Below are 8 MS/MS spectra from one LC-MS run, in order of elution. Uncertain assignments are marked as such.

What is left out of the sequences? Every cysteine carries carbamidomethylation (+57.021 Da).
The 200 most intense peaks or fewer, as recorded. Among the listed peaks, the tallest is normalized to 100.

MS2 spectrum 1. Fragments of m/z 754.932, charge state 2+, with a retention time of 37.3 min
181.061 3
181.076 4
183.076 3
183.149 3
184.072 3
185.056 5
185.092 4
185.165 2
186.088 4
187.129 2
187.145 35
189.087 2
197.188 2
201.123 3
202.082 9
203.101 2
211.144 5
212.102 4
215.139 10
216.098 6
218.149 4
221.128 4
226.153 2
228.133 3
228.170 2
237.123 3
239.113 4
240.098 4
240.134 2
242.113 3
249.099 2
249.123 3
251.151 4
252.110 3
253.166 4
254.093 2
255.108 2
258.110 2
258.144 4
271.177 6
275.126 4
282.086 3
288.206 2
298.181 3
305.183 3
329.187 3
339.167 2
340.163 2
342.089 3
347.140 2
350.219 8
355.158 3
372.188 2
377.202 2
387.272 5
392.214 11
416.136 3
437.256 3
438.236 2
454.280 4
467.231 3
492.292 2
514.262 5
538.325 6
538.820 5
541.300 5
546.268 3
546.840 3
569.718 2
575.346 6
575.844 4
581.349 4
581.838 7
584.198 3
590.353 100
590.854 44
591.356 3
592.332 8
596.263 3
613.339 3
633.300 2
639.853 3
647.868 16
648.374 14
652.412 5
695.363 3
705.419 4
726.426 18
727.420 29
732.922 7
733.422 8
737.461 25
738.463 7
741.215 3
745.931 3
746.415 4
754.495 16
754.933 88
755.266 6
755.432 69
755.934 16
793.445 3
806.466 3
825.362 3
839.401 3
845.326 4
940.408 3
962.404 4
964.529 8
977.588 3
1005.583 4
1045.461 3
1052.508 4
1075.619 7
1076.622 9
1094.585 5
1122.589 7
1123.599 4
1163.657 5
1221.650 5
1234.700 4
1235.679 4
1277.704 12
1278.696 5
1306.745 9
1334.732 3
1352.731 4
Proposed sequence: TINSPLRPNQ(+0.98)VIR [0.60] or TIN(+0.98)SPLRPNQVIR [0.25]
The site of the modification is ambiguous.
Fragment ions, assuming the first: parent^2 = 754.933, parent^2+i = 755.432, a2 = 187.145, y6 = 727.420, parent^2+2i = 755.934, y11^2 = 647.868, y11^2+i = 648.374, y11-NH3 = 1277.704, b2 = 215.139, a12 = 1306.745, y9-NH3 = 1076.622, b10 = 1122.589, y10-H2O^2 = 581.838, y2-NH3 = 271.177, y10-NH3 = 1163.657, y9-NH3^2 = 538.820, b11 = 1221.650, y3 = 387.272, int. SPLR = 454.280, b10+i = 1123.599, parent-NH3^2 = 746.415, b12 = 1334.732, parent-H2O^2 = 745.931, y5-NH3 = 613.339, b3 = 329.187, y2 = 288.206

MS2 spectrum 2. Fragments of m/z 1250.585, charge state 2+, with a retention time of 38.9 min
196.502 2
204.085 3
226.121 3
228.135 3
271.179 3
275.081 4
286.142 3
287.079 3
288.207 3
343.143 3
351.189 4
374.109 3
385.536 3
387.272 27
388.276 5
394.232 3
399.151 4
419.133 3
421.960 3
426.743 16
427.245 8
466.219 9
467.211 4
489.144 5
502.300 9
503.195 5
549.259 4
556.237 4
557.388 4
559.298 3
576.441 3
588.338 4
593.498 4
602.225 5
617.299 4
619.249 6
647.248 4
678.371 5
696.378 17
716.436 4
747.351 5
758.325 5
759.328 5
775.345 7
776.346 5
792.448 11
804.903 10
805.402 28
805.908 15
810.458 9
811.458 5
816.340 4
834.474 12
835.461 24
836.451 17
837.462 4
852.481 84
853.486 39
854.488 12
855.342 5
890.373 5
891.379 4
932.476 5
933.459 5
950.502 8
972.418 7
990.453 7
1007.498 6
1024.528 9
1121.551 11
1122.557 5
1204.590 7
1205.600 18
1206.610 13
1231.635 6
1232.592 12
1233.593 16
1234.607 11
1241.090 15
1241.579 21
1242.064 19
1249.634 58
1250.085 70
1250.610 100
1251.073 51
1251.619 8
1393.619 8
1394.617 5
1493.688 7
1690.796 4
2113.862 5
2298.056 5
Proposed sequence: GVSGSCNIDVVCPEGN(+0.98)GHRDVIR selected as M+2 [0.90]
Order not fixed by the main ion series: G1-I8, V10-E14, G15-N16, G17-R19, I22-R23
Fragment ions: y7 = 852.481, y7+i = 853.486, y14^2+i = 805.402, y3 = 387.272, y7-NH3 = 835.461, y11-NH3 = 1233.593, y14^2+2i = 805.908, parent-NH3^2 = 1241.090, y7+2i = 854.488, y7-H2O = 834.474, y11-NH3+i = 1234.607, y14^2 = 804.903, y9 = 1024.528, y4 = 502.300, int. N(+0.98)GHR = 466.219, y12-NH3 = 1393.619, b10-NH3 = 972.418, b8 = 775.345, y9-NH3 = 1007.498, y12-NH3+i = 1394.617, int. CNID = 503.195, y3+i = 388.276, b8-NH3 = 758.325, b8+i = 776.346, b9 = 890.373, b8-NH3+i = 759.328, a8 = 747.351, b9+i = 891.379, int. CN = 275.081, y11-NH3^2 = 617.299, int. PEGN(+0.98) = 399.151, int. GHR = 351.189, y2 = 288.207, int. NI = 228.135, int. GSCN = 419.133, b3-H2O = 226.121, y2-NH3 = 271.179

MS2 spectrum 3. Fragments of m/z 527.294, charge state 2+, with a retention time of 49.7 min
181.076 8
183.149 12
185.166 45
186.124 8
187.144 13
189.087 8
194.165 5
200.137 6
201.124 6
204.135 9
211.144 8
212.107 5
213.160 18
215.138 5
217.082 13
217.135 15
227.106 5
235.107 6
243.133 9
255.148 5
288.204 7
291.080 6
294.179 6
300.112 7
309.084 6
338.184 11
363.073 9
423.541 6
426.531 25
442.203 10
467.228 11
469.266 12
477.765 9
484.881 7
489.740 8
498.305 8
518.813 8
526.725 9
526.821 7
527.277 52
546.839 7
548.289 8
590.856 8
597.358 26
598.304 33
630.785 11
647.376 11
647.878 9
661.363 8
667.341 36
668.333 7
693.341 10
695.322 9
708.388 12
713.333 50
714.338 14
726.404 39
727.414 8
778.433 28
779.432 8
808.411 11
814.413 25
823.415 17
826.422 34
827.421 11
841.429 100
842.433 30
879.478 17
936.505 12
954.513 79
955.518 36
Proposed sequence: VLN(+0.98)LQYFR [0.60]
Fragment ions: y6 = 841.429, y7 = 954.513, a2 = 185.166, y5 = 726.404, y7+i = 955.518, y6+i = 842.433, b2 = 213.160, b7 = 879.478, y7^2 = 477.765, y5+i = 727.414

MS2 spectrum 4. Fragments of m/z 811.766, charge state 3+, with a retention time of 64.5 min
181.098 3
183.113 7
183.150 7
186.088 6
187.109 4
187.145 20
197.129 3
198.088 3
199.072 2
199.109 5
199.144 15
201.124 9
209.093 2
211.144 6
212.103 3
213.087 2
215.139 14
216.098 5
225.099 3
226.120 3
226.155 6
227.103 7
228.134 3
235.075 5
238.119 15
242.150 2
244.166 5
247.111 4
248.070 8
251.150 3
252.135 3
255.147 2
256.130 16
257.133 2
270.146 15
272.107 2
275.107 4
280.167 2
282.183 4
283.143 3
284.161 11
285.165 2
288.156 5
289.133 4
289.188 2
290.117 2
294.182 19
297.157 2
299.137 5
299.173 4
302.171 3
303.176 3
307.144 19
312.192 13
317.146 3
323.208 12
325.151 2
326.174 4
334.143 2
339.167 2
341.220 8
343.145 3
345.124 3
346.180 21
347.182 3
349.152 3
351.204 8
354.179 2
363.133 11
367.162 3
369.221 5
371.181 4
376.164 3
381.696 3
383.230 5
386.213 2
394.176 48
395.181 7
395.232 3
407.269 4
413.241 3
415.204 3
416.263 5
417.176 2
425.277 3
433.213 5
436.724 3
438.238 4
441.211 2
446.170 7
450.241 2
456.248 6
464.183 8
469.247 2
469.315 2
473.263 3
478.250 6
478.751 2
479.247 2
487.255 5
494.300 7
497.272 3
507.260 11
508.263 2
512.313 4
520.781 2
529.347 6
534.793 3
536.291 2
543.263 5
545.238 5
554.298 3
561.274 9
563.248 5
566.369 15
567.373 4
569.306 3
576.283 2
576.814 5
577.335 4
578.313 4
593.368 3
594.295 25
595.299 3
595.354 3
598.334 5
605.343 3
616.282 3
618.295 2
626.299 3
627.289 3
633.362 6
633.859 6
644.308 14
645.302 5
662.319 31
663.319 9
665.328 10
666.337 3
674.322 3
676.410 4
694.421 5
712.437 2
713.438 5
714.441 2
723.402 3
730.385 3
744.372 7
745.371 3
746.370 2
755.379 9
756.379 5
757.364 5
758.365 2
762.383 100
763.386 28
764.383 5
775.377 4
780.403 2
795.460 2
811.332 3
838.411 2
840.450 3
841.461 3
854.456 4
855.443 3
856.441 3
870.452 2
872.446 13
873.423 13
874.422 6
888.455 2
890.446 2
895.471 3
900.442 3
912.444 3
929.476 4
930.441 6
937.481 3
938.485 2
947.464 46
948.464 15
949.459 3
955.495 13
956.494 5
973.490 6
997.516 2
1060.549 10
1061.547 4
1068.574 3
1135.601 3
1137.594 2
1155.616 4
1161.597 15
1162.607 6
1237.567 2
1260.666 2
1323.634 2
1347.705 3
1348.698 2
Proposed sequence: IVMTQ(+0.98)SPLTLSVTIGQPASISCK selected as M+1 [0.85]
Order not fixed by the main ion series: I1-L10, C22-K23
Fragment ions: y7 = 762.383, y3 = 394.176, y9 = 947.464, y7+i = 763.386, y5 = 594.295, y2 = 307.144, int. PLT-H2O = 294.182, int. PAS = 256.130, int. SVT-H2O = 270.146, y9+i = 948.464, y11 = 1161.597, int. PAS-H2O = 238.119, y8-NH3 = 873.423, int. PLT = 312.192, y4 = 507.260, int. TLS-H2O = 284.161, y10 = 1060.549, y6 = 665.328, y3+i = 395.181, y7-H2O = 744.372, y8-NH3+i = 874.422, y11+i = 1162.607, y9-NH3 = 930.441, int. PASIS = 456.248, int. SVT = 288.156, y7+2i = 764.383, int. IGQ = 299.173, y10+i = 1061.547, y5-NH3^2 = 289.133, y3-H2O = 376.164, y7-H2O+i = 745.371, int. PLTL = 425.277, y13 = 1347.705, y5+i = 595.299, y8-H2O^2 = 436.724, b10-NH3 = 1068.574, int. PASISC = 616.282, int. GQP = 283.143, y7^2 = 381.696, int. TLS = 302.171, y6+i = 666.337, y2-NH3 = 290.117, y4+i = 508.263, y13+i = 1348.698, y8 = 890.446, int. QPA = 297.157, y12 = 1260.666, y7-H2O+2i = 746.370, y5-H2O = 576.283, int. PAS+i = 257.133, int. TLS-H2O+i = 285.165, int. GQPA = 354.179

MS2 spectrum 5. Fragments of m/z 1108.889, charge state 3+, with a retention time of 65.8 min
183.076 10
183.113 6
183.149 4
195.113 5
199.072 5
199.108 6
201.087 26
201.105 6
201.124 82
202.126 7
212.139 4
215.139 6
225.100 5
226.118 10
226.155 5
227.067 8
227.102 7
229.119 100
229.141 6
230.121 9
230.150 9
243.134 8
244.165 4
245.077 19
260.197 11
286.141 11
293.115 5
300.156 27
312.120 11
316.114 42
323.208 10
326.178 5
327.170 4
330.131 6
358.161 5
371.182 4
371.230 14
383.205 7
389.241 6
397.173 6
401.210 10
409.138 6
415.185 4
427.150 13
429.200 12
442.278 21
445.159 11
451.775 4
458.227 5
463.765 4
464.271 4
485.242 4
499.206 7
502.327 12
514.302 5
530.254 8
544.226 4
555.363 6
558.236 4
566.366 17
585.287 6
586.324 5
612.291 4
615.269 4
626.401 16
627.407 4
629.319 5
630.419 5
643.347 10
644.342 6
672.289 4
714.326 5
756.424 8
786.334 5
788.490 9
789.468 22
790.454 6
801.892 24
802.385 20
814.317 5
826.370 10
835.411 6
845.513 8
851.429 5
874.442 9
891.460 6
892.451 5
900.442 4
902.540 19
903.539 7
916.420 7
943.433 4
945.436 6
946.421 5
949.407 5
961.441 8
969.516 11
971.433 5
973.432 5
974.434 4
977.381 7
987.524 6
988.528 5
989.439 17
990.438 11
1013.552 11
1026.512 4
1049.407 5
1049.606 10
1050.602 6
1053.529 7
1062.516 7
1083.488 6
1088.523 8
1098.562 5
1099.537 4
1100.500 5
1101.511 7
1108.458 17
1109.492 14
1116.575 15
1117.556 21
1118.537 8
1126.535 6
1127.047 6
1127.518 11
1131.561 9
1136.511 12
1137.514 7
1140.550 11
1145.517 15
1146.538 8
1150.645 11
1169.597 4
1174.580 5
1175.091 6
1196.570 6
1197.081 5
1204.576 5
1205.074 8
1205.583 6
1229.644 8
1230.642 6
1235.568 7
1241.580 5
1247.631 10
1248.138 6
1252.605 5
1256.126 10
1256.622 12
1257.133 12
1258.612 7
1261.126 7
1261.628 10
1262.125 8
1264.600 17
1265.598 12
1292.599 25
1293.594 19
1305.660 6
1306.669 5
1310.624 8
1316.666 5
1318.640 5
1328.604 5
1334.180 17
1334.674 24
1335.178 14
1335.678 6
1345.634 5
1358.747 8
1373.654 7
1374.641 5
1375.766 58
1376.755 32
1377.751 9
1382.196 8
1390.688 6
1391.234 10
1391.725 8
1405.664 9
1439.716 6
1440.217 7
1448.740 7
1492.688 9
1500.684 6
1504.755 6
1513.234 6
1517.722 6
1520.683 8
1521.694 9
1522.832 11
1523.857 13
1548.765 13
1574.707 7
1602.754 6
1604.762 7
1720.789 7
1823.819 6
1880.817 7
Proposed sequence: VEAEDLGVYYCVQGT(-18.01)HFPLTFGAGTKLELK [0.15] or VEAEDLGVYYCVQGTHFPLT(-18.01)FGAGTKLELK [0.15]
The site of the modification is ambiguous.
Fragment ions, assuming the first: b2 = 229.119, a2 = 201.124, int. AED = 316.114, b3 = 300.156, y3-H2O = 371.230, y28^2 = 1548.765, b4 = 429.200, y4 = 502.327, y2 = 260.197, int. EAED = 445.159, int. EAE-H2O = 312.120, y19^2 = 1013.552, int. DLG = 286.141, y25^2 = 1391.234, y22-H2O^2 = 1247.631, y7 = 788.490, b2+i = 230.121, y25^2+i = 1391.725, a2+i = 202.126, y26^2 = 1448.740, y27-NH3^2 = 1504.755, int. EAE = 330.131, y22-H2O^2+i = 1248.138, y3 = 389.241, y5 = 630.419, b7 = 714.326, int. EDL = 358.161, b5 = 544.226, int. EDLG = 415.185

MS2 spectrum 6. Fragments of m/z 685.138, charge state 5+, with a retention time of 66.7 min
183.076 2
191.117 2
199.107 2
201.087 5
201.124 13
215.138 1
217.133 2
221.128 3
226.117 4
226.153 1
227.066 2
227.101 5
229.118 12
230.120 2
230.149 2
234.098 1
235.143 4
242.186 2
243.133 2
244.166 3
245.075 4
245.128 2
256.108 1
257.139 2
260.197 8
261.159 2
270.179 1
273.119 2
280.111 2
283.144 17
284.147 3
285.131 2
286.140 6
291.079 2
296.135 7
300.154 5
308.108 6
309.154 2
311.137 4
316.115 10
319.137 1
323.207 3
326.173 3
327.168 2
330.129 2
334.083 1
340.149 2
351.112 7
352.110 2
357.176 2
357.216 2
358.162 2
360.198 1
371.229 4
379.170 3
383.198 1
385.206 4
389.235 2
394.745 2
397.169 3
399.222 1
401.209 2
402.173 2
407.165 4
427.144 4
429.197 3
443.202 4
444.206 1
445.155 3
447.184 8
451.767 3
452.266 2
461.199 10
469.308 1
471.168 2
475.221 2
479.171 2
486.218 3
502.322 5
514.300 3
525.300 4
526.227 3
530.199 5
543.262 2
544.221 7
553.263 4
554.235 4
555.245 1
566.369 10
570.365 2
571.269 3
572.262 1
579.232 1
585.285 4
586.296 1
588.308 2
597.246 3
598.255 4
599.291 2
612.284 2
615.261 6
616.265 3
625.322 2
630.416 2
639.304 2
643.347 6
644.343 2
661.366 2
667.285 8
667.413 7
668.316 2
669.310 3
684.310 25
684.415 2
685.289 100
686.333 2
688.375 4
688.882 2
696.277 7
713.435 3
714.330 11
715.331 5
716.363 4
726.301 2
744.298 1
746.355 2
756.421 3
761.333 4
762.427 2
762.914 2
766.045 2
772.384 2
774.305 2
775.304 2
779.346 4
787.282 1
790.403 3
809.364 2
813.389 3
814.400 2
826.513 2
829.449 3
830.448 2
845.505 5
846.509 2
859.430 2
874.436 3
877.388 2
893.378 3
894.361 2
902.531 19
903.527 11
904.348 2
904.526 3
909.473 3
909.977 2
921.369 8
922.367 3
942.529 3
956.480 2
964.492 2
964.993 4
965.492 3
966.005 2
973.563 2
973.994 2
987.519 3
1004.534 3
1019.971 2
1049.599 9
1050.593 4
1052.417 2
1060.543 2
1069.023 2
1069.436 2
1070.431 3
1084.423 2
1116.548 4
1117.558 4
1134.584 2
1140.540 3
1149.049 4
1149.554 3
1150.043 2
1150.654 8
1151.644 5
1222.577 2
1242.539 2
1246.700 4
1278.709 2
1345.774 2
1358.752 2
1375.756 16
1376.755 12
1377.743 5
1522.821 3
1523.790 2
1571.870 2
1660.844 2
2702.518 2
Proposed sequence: VEAEDLGVYYCFQASHFPRTFGGGTKLEIK selected as M+2 [0.60] or VEAEDLGVYYCFQ(+0.98)ASHFPRTFGGGTKLEIK selected as M+1 [0.30]
The extra dalton could be deamidation or an isotope peak.
Fragment ions, assuming the first: y9 = 902.531, a2 = 201.124, b2 = 229.118, b7 = 714.330, y9+i = 903.527, int. AED = 316.115, y10 = 1049.599, y2 = 260.197, y11 = 1150.654, b5 = 544.221, int. ASH = 296.135, int. DLG = 286.140, b3 = 300.154, y8 = 845.505, y4 = 502.322, b7+i = 715.331, y3-H2O = 371.229, int. ASHF = 443.202, y10+i = 1050.593, int. DLGV = 385.206, y10^2 = 525.300, b4 = 429.197, y9^2 = 451.767, int. EAED = 445.155, y9+2i = 904.526, b8 = 813.389, y18^2 = 987.519, int. EAE = 330.129, int. YCF = 471.168, y5 = 630.416, a7 = 686.333, y7^2 = 394.745, y2-H2O = 242.186, int. GGGT = 273.119, y3 = 389.235, y8+i = 846.509, b2+i = 230.120, y9^2+i = 452.266, int. EDL = 358.162, b6-H2O = 639.304, int. EDL-H2O = 340.149, int. ASHF+i = 444.206, int. FGGG = 319.137, int. LGV = 270.179

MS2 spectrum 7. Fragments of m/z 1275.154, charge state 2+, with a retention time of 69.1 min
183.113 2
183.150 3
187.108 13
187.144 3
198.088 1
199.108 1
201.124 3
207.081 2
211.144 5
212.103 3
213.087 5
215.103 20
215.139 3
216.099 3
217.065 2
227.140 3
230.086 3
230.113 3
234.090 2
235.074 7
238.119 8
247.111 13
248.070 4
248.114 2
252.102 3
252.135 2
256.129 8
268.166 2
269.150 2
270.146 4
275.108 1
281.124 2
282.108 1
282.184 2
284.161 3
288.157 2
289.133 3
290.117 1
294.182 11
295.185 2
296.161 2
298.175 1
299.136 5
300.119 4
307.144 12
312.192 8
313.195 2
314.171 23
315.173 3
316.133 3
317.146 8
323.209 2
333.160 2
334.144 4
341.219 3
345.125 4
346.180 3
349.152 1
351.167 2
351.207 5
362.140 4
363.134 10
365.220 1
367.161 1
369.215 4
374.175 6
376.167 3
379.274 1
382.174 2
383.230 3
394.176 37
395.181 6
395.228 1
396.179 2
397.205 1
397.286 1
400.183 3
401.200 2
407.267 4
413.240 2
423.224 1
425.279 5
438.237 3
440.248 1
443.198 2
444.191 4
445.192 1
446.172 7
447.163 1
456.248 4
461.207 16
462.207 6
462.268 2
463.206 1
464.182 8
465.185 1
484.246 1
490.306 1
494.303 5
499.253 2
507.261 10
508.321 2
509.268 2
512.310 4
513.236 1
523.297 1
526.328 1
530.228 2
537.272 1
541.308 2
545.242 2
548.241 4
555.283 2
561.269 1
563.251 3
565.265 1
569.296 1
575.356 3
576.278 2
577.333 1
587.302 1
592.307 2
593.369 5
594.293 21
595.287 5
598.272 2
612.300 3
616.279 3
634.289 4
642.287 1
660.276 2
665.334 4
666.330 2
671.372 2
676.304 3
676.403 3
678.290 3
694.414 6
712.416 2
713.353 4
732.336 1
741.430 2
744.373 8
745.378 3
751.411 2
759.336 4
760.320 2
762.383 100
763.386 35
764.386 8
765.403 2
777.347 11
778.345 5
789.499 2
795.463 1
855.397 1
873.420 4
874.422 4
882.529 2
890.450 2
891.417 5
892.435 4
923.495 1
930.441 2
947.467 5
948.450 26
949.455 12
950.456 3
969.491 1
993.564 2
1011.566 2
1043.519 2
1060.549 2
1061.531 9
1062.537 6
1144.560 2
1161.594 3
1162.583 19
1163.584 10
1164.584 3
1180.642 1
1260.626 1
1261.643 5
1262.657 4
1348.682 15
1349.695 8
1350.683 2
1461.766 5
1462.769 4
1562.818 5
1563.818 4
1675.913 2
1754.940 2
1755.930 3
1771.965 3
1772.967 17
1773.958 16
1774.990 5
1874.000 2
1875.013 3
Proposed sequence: no reliable match

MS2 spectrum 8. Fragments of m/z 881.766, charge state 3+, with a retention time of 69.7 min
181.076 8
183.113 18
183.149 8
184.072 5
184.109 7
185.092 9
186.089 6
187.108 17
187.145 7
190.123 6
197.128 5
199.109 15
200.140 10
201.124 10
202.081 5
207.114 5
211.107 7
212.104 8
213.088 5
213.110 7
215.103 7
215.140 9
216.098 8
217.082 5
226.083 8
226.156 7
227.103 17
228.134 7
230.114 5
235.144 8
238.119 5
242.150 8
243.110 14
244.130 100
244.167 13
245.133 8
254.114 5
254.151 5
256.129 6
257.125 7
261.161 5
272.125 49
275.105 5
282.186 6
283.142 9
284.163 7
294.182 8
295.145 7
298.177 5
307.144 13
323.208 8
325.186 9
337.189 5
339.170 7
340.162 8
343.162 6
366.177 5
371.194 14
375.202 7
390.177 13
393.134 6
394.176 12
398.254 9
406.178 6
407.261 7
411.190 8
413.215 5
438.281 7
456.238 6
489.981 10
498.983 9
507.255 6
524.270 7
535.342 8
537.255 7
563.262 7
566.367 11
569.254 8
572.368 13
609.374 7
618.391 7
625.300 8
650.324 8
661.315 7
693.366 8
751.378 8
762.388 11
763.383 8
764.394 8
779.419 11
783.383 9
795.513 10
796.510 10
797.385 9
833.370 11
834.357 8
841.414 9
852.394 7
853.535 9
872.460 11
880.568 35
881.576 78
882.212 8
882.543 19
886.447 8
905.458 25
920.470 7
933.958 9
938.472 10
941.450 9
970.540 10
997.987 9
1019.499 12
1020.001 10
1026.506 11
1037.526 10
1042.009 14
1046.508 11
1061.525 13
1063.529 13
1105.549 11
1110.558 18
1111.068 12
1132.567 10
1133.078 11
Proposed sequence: NQFFLKLNSVTTEDTATYYCAR selected as M+1 [0.25] or DIQM(+15.99)TQTTSSLSASLGDRVTISCR [0.25]
More than one peptide fits the precursor and some of the fragments.
Fragment ions, assuming the first: b16^2 = 905.458, b2 = 243.110, b3 = 390.177, y6 = 833.370, b18^2 = 1037.526, b5 = 650.324, b2-NH3 = 226.083, y4 = 569.254, b4 = 537.255

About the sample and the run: Cleavage enzyme: trypsin. Fragmentation by HCD; spectra measured on Q Exactive.